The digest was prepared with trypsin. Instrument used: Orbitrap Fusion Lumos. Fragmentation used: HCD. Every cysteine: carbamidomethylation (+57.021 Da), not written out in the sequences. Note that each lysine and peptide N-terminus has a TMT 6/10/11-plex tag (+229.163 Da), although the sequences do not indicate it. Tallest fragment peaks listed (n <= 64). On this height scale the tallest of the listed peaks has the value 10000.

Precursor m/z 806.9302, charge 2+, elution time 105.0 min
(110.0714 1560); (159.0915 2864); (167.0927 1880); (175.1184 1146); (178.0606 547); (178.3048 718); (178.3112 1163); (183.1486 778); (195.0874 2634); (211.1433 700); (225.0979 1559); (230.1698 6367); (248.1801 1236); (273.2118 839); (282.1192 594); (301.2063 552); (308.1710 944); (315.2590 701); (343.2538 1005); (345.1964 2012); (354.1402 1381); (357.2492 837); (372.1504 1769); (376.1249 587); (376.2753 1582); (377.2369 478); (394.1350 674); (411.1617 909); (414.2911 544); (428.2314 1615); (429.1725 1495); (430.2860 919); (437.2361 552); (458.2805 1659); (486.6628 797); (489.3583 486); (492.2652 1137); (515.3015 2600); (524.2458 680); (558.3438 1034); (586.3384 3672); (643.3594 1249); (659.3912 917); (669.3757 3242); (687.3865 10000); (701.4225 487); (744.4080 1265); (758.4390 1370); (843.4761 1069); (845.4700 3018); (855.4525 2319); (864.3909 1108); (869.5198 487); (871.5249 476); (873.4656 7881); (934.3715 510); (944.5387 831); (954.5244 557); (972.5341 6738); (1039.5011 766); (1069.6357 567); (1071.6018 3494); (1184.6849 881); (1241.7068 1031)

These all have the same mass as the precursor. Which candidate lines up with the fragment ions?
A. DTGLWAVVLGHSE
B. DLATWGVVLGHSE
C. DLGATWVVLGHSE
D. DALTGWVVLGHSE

C.

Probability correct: 99%
Matched peaks: 110.07 = imm H | 159.09 = imm W | 167.09 = int(GH-CO) | 195.09 = int(GH) | 225.10 = int(HS) | 230.17 = cleaved tag | 282.12 = int(GHS) | 308.17 = int(LGH) | 345.20 = b1 | 354.14 = y3-H2O | 372.15 = y3 | 411.16 = y4-H2O | 429.17 = y4 | 430.29 = a2 | 458.28 = b2 | 515.30 = b3 | 524.25 = y5-H2O | 558.34 = a4 | 586.34 = b4 | 659.39 = a5 | 669.38 = b5-H2O | 687.39 = b5 | 845.47 = a6 | 855.45 = b6-H2O | 873.47 = b6 | 944.54 = a7 | 954.52 = b7-H2O | 972.53 = b7 | 1071.60 = b8 | 1184.68 = b9 | 1241.71 = b10